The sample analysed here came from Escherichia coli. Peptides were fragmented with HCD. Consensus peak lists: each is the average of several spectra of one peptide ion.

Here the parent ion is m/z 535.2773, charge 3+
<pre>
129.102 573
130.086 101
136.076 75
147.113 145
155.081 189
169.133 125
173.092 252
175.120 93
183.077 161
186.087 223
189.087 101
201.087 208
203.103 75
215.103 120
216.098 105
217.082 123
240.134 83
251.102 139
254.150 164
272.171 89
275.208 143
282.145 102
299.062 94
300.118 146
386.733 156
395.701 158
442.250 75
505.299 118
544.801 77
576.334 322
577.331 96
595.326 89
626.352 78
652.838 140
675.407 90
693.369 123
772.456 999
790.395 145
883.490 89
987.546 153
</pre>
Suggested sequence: EAVDTTSQPVATEKK - secure, 99%
Species: Escherichia coli
Order not fixed by the main ion series: E1-A2, S7-Q8, T12-E13
Peak annotations:
* 772.456 = y7
* 129.102 = y1-H2O
* 576.334 = y5
* 173.092 = a2
* 201.087 = b2
* 183.077 = b2-H2O
* 386.733 = y7^2
* 987.546 = y9
* 147.113 = y1
* 275.208 = y2
* 652.838 = y12^2
* 217.082 = int. DT
* 693.369 = y13-H2O^2
* 215.103 = int. VD
* 505.299 = y4
* 216.098 = int. SQ
* 282.145 = b3-H2O
* 130.086 = y1-NH3
* 189.087 = int. TS
* 577.331 = y5+i
* 675.407 = y6
* 595.326 = y11^2
* 883.490 = y8-NH3
* 626.352 = int. PVATEK
* 544.801 = y10^2
* 442.250 = y8-NH3^2
* 203.103 = int. TT